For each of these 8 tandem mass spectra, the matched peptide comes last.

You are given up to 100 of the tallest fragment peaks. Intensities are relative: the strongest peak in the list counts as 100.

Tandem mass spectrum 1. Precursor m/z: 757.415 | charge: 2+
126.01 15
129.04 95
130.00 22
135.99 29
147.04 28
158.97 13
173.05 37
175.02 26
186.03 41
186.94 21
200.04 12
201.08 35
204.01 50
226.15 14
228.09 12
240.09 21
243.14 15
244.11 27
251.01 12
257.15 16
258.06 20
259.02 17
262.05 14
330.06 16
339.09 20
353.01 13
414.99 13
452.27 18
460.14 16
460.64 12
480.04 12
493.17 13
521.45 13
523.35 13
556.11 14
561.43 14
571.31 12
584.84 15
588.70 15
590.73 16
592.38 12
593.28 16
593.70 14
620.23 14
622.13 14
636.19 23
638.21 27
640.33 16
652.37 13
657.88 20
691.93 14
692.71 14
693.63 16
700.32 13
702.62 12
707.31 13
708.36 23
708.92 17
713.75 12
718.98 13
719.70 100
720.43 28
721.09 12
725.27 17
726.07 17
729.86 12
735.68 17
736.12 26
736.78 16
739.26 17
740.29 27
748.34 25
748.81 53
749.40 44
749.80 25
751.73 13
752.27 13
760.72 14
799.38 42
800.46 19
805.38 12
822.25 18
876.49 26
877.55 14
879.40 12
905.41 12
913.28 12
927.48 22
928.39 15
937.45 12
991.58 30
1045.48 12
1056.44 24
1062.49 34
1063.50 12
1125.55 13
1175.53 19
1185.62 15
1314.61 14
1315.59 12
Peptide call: [Gln->pyro-Glu]-QKVLADSSLEGQKK (confident, 99%)
Modified residues: cyclisation to pyroglutamate on the N-terminus | Share of listed intensity explained: 27% | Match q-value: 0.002 | Neutral mass: 1512.815 Da
Interpreted peaks:
  129.04 y1-H2O+
  147.04 y1+
  240.09 b2+
  257.15 y2-H2O+
  339.09 b3+
  452.27 b4+
  460.14 y4+
  523.35 b5+
  571.31 y5-H2O+
  638.21 b6+
  707.31 b7-H2O+
  708.36 b7-NH3+
  725.27 b7+
  748.81 prec-H2O++
  749.40 prec-NH3++
  876.49 y8+
  877.55 y8+ iso1
  991.58 y9+
  1062.49 y10+
  1063.50 y10+ iso1
  1175.53 y11+

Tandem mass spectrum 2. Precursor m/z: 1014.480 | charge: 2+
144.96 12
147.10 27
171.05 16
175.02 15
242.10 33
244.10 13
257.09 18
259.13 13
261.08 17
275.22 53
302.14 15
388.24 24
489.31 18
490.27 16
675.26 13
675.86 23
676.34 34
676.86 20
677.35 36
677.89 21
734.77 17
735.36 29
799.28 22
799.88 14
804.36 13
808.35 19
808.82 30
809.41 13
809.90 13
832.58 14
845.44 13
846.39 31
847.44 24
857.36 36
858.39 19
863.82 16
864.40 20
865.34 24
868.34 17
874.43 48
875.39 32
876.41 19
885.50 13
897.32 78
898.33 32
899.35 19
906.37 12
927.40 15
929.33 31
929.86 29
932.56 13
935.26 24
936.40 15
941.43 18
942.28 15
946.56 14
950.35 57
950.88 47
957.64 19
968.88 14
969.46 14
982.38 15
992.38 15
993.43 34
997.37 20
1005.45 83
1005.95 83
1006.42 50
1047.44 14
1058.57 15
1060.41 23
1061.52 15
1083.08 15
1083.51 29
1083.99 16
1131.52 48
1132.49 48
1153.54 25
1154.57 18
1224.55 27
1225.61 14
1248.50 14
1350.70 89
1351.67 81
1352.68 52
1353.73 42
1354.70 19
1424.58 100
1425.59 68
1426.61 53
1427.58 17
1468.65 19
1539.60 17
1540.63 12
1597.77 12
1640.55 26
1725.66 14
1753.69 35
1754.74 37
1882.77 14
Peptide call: GIMEEDEAC[Carbamidomethyl]GRQYTLKK (confident, 99%)
Modified residues: carbamidomethylation on C9 | Share of listed intensity explained: 27% | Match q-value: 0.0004 | Neutral mass: 2026.945 Da
Interpreted peaks:
  147.10 y1+
  171.05 b2+
  257.09 y2-H2O+
  275.22 y2+
  302.14 b3+
  388.24 y3+
  489.31 y4+
  675.26 b6+
  677.35 y11++
  734.77 y12++
  799.28 y13++
  804.36 b7+
  857.36 b8-H2O+
  858.39 b8-H2O+ iso1
  863.82 y14++
  929.33 y15++
  993.43 y8+
  1005.95 prec-H2O++
  1153.54 y9+
  1154.57 y9+ iso1
  1224.55 y10+
  1225.61 y10+ iso1
  1248.50 b11+
  1468.65 y12+
  1539.60 b13+
  1540.63 b13+ iso1
  1597.77 y13+
  1640.55 b14+
  1753.69 b15+
  1754.74 b15+ iso1

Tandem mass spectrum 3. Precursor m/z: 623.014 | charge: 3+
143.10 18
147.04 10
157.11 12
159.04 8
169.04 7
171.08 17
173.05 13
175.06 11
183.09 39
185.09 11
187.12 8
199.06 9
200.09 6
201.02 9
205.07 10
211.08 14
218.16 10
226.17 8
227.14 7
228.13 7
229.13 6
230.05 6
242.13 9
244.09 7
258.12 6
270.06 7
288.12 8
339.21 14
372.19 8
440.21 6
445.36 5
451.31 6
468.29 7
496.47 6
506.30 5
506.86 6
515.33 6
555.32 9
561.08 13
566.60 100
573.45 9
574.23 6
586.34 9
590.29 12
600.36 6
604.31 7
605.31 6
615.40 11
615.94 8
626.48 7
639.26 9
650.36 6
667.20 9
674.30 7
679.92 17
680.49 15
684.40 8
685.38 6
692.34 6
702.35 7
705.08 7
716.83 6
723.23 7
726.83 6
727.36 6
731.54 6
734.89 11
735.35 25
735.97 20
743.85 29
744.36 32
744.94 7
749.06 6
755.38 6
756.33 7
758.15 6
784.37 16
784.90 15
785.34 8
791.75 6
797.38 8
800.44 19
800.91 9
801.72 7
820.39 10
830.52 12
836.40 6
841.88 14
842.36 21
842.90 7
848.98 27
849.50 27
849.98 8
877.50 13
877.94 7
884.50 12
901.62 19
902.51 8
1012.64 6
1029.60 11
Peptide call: VAPLQESIQAQEKNLAK (confident, 99%)
Modified residues: none | Share of listed intensity explained: 34% | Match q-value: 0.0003 | Neutral mass: 1866.020 Da
Interpreted peaks:
  143.10 a2+
  147.04 y1+
  171.08 b2+
  218.16 y2+
  445.36 y4+
  451.31 y8++
  515.33 y9++
  555.32 y5-H2O+
  566.60 y15+++
  573.45 y5+
  590.29 y16+++
  615.40 y11++
  679.92 y12++
  684.40 y6-H2O+
  702.35 y6+
  744.36 y13++
  800.44 y14++
  830.52 y7+
  848.98 y15++
  884.50 y16++ or y8-NH3+
  901.62 y8+
  902.51 y8+ iso1
  1029.60 y9+

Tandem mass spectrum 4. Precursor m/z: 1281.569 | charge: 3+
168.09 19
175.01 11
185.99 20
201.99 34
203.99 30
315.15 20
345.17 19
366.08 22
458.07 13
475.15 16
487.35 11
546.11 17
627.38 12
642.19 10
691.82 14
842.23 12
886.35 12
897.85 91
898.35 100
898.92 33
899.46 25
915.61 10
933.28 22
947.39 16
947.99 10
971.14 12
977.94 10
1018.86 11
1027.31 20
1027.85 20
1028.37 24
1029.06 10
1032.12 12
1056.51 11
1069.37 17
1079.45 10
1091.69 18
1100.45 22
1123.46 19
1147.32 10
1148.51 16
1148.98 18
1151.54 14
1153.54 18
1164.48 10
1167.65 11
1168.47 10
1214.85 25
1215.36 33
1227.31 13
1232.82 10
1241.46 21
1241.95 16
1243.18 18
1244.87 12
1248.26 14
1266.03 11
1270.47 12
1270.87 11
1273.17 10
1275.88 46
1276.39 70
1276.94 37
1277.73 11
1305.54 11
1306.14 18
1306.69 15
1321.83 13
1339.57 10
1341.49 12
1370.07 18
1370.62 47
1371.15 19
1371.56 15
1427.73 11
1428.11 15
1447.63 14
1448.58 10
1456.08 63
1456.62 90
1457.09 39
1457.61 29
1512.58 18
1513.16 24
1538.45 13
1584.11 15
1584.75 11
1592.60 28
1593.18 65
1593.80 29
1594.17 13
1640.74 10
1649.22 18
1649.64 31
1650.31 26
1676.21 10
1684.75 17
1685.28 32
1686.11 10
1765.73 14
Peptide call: SNLC[Carbamidomethyl]ALC[Carbamidomethyl]IGDEQGENKC[Carbamidomethyl]VPNSNERYYGYTGAFR (confident, 99%)
Modified residues: carbamidomethylation on C4, carbamidomethylation on C7 and carbamidomethylation on C17 | Share of listed intensity explained: 32% | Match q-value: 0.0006 | Neutral mass: 3841.685 Da
Interpreted peaks:
  175.01 y1+
  201.99 b2+
  315.15 b3+
  475.15 b4+
  546.11 b5+
  627.38 y10++
  691.82 y11++
  898.35 y15++
  947.39 y16++
  1027.85 y17++
  1079.45 y9-H2O+
  1091.69 y18++
  1148.98 y19++
  1214.85 y31+++
  1241.46 y21++
  1275.88 prec-H2O+++
  1305.54 y22++
  1370.07 y23++
  1428.11 y24++
  1456.62 y25++
  1513.16 y26++
  1593.18 y27++
  1649.64 y28++
  1684.75 y29++

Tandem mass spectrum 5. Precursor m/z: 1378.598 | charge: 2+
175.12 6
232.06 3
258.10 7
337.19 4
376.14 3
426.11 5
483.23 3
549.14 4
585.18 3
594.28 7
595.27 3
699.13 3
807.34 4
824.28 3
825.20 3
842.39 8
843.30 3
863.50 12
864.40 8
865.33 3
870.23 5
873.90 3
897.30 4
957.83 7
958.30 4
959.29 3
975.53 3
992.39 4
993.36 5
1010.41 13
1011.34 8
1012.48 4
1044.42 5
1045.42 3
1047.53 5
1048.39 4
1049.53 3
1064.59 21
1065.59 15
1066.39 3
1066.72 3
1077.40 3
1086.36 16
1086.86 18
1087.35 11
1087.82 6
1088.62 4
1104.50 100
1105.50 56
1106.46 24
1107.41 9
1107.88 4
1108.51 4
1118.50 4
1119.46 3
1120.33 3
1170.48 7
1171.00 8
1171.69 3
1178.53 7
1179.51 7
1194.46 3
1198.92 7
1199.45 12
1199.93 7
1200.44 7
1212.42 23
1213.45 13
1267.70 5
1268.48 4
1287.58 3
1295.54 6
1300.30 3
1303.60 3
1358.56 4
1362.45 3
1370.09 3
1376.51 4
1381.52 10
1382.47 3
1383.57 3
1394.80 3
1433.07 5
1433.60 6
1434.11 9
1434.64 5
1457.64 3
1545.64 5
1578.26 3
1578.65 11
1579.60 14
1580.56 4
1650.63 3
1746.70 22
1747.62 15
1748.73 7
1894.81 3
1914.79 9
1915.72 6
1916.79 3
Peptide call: GSSQGPAPC[Carbamidomethyl]PAPAPTPAPASSSSC[Carbamidomethyl]C[Carbamidomethyl]GSGR (confident, 99%)
Modified residues: carbamidomethylation on C9, carbamidomethylation on C24 and carbamidomethylation on C25 | Share of listed intensity explained: 31% | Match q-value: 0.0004 | Neutral mass: 2755.181 Da
Interpreted peaks:
  175.12 y1+
  376.14 y4+
  585.18 b7+
  824.28 b9-H2O+
  842.39 b9+
  843.30 b9+ iso1
  870.23 y8+
  873.90 y18++
  992.39 b11-H2O+
  993.36 b11-NH3+
  1010.41 b11+
  1011.34 b11+ iso1
  1044.42 y10+
  1045.42 y10+ iso1
  1086.86 y22++
  1107.41 b12+
  1171.00 y24++
  1178.53 b13+
  1194.46 y12-H2O+
  1199.45 y25++
  1212.42 y12+
  1213.45 y12+ iso1
  1358.56 b15-H2O+
  1362.45 y14-H2O+
  1376.51 b15+
  1578.65 y16+
  1746.70 y18+
  1747.62 y18+ iso1
  1914.79 y20+
  1915.72 y20+ iso1

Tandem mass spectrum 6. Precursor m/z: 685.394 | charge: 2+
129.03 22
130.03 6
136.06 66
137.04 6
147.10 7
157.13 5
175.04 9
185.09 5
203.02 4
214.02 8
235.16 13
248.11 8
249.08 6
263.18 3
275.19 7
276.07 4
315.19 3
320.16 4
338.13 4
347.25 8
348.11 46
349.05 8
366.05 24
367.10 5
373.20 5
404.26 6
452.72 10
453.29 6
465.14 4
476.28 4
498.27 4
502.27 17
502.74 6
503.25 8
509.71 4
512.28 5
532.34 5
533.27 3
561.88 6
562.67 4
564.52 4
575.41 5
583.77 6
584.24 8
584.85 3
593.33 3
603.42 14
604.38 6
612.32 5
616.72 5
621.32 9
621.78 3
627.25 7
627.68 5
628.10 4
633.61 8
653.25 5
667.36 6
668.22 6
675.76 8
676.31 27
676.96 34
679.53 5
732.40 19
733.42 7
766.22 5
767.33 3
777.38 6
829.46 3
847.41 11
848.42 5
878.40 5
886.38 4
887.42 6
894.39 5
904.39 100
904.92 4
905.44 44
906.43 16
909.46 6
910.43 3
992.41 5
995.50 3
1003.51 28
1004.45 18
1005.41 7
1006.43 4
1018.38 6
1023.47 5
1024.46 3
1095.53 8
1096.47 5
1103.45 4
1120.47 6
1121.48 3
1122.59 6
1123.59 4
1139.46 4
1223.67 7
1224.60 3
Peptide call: RGPQVEVKEVTK (confident, 99%)
Modified residues: none | Share of listed intensity explained: 13% | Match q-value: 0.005 | Neutral mass: 1368.773 Da
Interpreted peaks:
  129.03 a1+ or y1-H2O+
  147.10 y1+
  214.02 b2+
  248.11 y2+
  347.25 y3+
  476.28 y4+
  667.36 b6+
  676.31 prec-H2O++
  894.39 b8+
  1023.47 b9+
  1024.46 b9+ iso1
  1122.59 b10+
  1123.59 b10+ iso1
  1223.67 b11+
  1224.60 b11+ iso1

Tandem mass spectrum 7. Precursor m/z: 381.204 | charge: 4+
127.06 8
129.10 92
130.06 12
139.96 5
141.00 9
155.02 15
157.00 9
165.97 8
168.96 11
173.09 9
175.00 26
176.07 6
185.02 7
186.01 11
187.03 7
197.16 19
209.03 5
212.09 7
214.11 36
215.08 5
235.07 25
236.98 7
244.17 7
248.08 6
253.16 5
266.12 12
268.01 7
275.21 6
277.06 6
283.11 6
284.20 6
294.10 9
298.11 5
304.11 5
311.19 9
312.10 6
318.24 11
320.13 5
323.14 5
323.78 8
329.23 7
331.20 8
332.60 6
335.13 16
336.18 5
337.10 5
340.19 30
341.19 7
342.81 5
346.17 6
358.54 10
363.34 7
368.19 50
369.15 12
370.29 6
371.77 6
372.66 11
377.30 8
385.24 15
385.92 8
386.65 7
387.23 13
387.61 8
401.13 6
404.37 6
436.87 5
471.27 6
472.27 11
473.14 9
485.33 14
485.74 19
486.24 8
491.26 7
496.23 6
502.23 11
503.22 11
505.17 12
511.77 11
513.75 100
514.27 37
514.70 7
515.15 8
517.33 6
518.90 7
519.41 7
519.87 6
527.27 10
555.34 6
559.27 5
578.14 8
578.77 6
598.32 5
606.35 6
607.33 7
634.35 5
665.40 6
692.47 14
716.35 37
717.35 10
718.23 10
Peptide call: RGPGKGPRPFHC[Carbamidomethyl]R (confident, 99%)
Modified residues: carbamidomethylation on C12 | Share of listed intensity explained: 39% | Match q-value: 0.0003 | Neutral mass: 1520.787 Da
Interpreted peaks:
  129.10 a1+
  175.00 y1+
  214.11 b2+
  294.10 b3-NH3+
  311.19 b3+
  335.13 y2+
  340.19 a4+
  368.19 b4+
  369.15 b4+ iso1
  472.27 y3+
  485.74 y7++
  496.23 b5+
  513.75 y8++
  716.35 y5+
  717.35 y5+ iso1

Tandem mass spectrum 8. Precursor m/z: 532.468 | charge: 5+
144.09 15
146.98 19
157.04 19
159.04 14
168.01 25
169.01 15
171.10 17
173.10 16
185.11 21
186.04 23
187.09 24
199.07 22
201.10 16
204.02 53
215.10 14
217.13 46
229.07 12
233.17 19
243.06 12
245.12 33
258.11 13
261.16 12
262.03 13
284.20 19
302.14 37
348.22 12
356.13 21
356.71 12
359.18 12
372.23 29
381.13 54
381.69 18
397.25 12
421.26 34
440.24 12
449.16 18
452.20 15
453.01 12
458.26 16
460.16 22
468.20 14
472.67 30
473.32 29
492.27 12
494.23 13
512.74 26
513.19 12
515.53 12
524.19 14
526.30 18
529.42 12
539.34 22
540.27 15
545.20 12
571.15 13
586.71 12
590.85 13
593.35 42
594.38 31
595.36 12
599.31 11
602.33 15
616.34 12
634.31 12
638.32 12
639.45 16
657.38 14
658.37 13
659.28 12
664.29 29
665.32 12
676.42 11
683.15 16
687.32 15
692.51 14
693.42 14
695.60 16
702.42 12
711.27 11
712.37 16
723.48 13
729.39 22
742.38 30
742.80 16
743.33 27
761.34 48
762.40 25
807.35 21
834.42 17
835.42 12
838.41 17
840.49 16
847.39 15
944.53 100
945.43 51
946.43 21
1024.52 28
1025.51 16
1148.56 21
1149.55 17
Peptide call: SSKGGPGSAVSPYPTFNPSSDVAALHK (confident, 99%)
Modified residues: none | Share of listed intensity explained: 20% | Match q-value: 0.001 | Neutral mass: 2657.304 Da
Interpreted peaks:
  146.98 y1+ or a2+
  157.04 b2-H2O+
  284.20 y2+
  397.25 y3+
  458.26 b11++
  468.20 y4+
  539.34 y5+
  571.15 b7+
  638.32 y6+
  687.32 b15++
  712.37 b9-NH3+
  729.39 b9+
  761.34 b16++
  840.49 y8+
  944.53 b20-H2O++
  1024.52 y10+
  1025.51 y10+ iso1

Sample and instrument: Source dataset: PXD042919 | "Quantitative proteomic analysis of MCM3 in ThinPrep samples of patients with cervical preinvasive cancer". Source species: Homo sapiens. Proteins were subjected to digestion with trypsin. MS2 resolution: low (0.5 m/z tolerance).